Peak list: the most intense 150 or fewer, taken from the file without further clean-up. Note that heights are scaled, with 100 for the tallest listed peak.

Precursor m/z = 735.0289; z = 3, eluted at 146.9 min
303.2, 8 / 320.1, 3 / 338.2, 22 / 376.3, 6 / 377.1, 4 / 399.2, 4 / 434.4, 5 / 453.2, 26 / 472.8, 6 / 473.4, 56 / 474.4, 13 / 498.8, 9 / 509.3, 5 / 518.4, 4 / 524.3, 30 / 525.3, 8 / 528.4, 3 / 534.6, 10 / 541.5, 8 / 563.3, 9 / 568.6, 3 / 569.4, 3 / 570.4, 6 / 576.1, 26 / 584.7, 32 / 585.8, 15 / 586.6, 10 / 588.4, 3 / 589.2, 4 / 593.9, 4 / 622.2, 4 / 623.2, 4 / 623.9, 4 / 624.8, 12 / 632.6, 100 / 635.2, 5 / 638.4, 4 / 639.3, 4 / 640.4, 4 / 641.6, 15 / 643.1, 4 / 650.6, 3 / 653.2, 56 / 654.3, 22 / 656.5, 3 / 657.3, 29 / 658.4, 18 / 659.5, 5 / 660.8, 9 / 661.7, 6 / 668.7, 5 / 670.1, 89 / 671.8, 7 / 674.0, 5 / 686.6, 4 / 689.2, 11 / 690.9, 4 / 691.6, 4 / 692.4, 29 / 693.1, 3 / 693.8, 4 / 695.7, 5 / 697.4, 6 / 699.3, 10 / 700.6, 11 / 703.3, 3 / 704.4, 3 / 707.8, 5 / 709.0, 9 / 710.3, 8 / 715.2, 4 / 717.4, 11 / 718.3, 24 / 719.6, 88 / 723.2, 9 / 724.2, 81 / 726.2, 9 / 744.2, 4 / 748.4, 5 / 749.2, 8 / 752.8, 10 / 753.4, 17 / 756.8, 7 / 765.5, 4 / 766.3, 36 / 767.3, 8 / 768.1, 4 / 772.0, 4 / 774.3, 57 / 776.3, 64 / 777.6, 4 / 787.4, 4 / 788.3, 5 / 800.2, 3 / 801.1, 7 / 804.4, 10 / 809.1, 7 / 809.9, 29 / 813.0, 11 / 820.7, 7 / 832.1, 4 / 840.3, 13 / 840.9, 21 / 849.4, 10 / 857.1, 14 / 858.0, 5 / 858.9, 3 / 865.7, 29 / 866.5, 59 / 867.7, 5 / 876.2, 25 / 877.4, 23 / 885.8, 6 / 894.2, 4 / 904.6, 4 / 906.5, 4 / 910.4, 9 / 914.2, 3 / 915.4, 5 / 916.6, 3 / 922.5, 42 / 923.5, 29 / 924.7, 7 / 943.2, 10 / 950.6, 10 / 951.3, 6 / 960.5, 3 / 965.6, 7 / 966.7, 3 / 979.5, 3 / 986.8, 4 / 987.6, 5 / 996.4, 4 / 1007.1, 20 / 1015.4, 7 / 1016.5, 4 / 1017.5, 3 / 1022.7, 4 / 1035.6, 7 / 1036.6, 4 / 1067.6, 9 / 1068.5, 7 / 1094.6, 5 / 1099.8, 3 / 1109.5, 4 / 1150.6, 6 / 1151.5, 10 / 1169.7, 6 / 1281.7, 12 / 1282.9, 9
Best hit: [TMT6plex]-GTC[Carbamidomethyl]WDFATIGVLEADYR (probable)
Mods: a TMT 6/10/11-plex tag on the N-terminus and carbamidomethylation on C3
Molecular formula: C96[13C]4H148N23[15N]O30S
Matched intensity: 42%
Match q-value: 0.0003
Organism: Paratrimastix pyriformis
Order not shown by the fragments: G1-D5, Y16-R17
What each peak is: b9-H2O(2+) 632.6; b10(2+) 670.1; b11(2+) 719.6; b12(2+) 776.3; y5 653.2; y8 922.5; y6 766.3; b8(2+) 584.7; y4 524.3; y8 13C 923.5; y7 865.7; y3 453.2; b14(2+) 876.2; y5 13C 654.3; y2 338.2; b13(2+) 840.9; b9(2+) 641.6; b9 1281.7; b5 849.4; b9 13C 1282.9; b7 1067.6; y6 13C 767.3; y4 13C 525.3; b7 13C 1068.5; y9 1035.6; b6 996.4; y9 13C 1036.6

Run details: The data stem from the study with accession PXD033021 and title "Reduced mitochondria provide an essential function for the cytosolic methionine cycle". Source organism: Paratrimastix pyriformis. Sample conditions: material: cells; tmt channels: differential centrifugation subcellular fractions (LOPIT). The protease used was trypsin. The fragmentation method was CID, and the measurements were made on Orbitrap Fusion. Fragment tolerance: 0.5 m/z.